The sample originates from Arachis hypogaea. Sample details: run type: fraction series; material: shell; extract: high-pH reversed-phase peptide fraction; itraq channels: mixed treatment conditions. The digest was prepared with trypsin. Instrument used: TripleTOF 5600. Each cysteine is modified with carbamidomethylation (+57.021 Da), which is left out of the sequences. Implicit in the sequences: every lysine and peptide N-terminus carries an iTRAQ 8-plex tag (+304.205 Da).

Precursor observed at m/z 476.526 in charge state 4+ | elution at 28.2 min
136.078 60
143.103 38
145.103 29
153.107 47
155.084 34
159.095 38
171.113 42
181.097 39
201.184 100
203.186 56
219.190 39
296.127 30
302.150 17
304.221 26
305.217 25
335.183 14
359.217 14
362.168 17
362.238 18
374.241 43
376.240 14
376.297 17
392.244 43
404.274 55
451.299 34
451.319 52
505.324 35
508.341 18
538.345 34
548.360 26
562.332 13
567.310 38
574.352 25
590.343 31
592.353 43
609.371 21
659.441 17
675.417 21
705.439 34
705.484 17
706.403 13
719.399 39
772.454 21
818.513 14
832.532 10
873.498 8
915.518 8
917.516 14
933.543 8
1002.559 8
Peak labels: 136.078 Imm-Y | 362.168 int(PTY) | 392.244 b1 | 451.319 y1 | 505.324 b2 | 538.345 y2 | 574.352 b3-H2O | 592.353 b3 | 609.371 y3 | 705.439 b4 | 772.454 y4 | 818.513 b5 | 873.498 y5 | 933.543 b6
Putative peptide: SLSLLDPTYASK [0.99]
Matched intensity: 29%
Cleavages seen: 11 of 11
Protein: dolichyl-diphosphooligosaccharide--protein glycotransferase (Ahy_B04g069046, A0A444ZBI0)
Species: Arachis hypogaea
Residues the ladder does not order: none